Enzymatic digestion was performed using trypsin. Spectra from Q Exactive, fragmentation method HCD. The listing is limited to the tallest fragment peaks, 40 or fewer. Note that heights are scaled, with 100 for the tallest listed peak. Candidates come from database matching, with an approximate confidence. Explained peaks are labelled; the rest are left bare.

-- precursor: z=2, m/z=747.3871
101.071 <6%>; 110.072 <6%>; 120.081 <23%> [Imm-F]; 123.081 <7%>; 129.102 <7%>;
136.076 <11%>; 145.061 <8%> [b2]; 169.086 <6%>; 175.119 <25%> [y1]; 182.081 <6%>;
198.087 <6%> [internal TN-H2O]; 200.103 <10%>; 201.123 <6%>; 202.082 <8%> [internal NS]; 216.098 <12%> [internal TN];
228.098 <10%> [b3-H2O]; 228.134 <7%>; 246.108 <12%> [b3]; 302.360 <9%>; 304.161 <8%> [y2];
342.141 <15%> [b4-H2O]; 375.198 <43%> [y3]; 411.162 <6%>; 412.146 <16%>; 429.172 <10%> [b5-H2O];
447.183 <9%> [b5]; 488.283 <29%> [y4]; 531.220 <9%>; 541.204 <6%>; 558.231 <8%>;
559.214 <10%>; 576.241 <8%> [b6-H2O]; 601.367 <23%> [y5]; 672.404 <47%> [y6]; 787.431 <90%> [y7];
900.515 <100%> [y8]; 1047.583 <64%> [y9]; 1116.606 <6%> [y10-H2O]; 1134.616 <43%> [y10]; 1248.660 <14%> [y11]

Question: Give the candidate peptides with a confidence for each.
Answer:
1. SGTNSFLDALIAER [0.99]

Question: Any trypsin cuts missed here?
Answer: None.